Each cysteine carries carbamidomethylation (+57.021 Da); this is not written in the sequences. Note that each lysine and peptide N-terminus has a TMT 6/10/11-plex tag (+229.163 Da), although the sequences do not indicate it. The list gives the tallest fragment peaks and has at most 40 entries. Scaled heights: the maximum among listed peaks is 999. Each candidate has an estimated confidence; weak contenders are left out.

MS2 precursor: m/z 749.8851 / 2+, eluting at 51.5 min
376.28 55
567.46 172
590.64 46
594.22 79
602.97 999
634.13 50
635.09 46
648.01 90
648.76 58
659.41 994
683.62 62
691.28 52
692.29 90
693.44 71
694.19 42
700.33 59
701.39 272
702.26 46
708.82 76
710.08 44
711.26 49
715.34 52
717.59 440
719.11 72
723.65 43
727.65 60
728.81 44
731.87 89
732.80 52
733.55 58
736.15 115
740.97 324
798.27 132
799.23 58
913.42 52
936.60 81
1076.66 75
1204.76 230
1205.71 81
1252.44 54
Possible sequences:
1) IGTAEPDYGALY (75%)
Fragment ions: {"701.39": "y6 or b5", "740.97": "prec-H2O++", "798.27": "y7", "799.23": "y7 isotope", "913.42": "b7", "1076.66": "b8", "1204.76": "b10", "1205.71": "b10 isotope"}

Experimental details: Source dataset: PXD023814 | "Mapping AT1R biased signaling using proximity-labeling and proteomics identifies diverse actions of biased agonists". organism=Homo sapiens. Experimental condition: material: cells (streptavidin-enriched proximity-labeled proteins); genotype: doxycycline-inducible AT1R-APEX overexpression; extract: biotin-streptavidin enrichment; method: TMT multiplexed labeling, Orbitrap. Enzyme: trypsin. Method used for fragmentation: CID. Fragment masses are of low resolution, good to about 0.5 m/z.